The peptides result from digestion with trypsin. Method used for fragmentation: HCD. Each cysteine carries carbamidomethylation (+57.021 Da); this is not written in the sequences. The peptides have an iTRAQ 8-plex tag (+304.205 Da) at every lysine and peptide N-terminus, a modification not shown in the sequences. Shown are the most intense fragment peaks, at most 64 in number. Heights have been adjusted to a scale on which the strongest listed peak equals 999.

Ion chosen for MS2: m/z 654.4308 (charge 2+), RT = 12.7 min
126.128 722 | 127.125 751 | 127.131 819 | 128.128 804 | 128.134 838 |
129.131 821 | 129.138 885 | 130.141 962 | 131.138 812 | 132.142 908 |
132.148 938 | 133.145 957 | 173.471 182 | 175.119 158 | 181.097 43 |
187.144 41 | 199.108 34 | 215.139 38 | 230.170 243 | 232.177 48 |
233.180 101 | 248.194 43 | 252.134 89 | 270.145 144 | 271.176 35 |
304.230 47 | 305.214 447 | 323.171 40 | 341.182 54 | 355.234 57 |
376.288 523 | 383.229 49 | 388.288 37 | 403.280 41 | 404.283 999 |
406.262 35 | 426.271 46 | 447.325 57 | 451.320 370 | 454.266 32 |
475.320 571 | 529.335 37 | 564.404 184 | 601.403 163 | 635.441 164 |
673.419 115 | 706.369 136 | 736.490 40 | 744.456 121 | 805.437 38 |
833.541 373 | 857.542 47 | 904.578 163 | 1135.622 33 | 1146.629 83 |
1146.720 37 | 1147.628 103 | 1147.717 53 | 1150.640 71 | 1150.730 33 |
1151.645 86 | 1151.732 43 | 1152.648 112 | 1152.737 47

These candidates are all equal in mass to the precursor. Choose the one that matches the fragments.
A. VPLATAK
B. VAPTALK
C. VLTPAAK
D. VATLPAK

(B)
The b and y ions that match come to 4 for A, 11 for B, 4 for C and 6 for D.

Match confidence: 0.99
Fragment matches: 252.134 is internal APT-H2O; 270.145 is internal APT; 305.214 is intact tag; 341.182 is internal APTA; 376.288 is a1; 383.229 is internal PTAL; 404.283 is b1; 447.325 is a2; 451.320 is y1; 475.320 is b2; 564.404 is y2; 635.441 is y3; 673.419 is b4; 736.490 is y4; 744.456 is b5; 833.541 is y5; 857.542 is b6; 904.578 is y6